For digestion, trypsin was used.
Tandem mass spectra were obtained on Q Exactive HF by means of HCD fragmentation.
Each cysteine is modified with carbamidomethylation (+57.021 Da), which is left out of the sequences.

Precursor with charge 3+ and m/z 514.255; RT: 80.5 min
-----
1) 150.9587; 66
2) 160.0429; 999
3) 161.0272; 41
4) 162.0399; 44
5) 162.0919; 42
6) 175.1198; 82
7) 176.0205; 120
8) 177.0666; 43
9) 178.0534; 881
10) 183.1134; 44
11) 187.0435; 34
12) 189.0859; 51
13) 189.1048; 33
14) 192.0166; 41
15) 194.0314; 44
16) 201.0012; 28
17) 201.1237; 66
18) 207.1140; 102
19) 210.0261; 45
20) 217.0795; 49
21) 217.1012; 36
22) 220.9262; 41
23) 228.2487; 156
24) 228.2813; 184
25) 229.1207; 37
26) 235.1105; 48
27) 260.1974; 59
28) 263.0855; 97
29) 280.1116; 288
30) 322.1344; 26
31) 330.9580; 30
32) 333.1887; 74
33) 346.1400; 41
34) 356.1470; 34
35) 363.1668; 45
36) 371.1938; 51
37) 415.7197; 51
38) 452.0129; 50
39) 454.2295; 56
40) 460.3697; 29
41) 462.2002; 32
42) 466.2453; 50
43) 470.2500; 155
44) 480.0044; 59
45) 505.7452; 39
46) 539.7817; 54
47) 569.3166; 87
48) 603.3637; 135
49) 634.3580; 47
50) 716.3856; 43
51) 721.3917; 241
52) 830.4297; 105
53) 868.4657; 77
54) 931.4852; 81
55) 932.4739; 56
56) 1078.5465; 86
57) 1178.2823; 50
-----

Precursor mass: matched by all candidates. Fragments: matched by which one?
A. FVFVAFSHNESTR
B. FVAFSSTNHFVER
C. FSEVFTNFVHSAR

FSEVFTNFVHSAR, listed as C.

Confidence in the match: very strong
Fragment assignments: 175.1198 -> y1 +R | 333.1887 -> y3 +SA | 470.2500 -> y4 +H | 569.3166 -> y5 +V | 716.3856 -> y6 +F | 830.4297 -> y7 +N | 415.7197 -> y7++ | 931.4852 -> y8 +T | 466.2453 -> y8++ | 1078.5465 -> y9 +F | 539.7817 -> y9++ | 235.1105 -> b2 +FS | 217.1012 -> b2-H2O | 346.1400 -> b3-H2O | 207.1140 -> a2